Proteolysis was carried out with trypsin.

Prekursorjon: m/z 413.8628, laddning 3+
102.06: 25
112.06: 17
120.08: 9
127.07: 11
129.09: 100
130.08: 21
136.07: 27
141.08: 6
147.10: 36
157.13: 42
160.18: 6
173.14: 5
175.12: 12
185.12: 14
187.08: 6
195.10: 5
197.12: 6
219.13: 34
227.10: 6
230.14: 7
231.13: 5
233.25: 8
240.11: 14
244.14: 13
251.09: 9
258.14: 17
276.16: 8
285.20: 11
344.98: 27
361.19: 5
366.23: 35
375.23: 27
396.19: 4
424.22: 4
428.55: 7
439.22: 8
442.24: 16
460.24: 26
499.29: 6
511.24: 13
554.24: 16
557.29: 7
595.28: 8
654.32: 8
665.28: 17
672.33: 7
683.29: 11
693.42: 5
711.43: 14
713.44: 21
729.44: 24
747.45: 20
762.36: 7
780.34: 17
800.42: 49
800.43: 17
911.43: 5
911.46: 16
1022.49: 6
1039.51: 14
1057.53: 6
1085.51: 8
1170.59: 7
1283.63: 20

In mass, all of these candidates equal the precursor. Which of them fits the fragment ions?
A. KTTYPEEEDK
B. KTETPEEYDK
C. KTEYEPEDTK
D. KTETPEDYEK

D fits best. A count of matched b and y ions gives 0 for A, 5 for B, 0 for C and 7 for D.

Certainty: 0.99
Annotated peaks: 102.06 imm(E); 136.07 imm(Y); 276.16 y2+; 439.22 y3+; 442.24 b4-H2O+; 460.24 b4+; 554.24 y4+; 557.29 b5+; 665.28 y5-H2O+; 683.29 y5+; 780.34 y6+